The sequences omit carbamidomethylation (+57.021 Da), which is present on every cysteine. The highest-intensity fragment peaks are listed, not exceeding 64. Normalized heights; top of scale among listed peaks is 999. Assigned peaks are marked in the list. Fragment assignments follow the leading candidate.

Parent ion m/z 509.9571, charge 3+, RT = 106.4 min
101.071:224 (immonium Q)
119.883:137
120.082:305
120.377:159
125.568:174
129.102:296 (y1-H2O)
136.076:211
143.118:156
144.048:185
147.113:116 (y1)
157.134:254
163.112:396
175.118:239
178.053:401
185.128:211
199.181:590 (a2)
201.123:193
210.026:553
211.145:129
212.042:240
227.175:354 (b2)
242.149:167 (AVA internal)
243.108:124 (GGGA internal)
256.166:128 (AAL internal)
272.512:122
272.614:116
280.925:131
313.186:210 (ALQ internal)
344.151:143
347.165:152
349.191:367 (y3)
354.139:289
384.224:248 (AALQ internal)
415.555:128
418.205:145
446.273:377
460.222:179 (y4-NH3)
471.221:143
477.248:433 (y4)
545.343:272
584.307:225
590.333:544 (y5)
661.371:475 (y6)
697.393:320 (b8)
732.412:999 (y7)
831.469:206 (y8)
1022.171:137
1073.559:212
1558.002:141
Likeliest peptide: IIVEGGGAVAALQAMK
Match probability: 0.99
Other possibilities: none in contention
Modified residues: none | Formula: C67H118N18O20S | Calculated mass: 1526.8490 Da | Precursor error: +0.3 ppm | Backbone bonds with an ion: 8 of 15 | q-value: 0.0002 | Protein match: Armadillo repeat-containing protein 6 (ARMC6, Q6NXE6) | Precursor neutral mass: 1526.849 Da

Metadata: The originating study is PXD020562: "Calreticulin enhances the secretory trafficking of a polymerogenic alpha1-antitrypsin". Material from Homo sapiens was analysed. Enzyme used for proteolysis: trypsin. Dissociation method: HCD.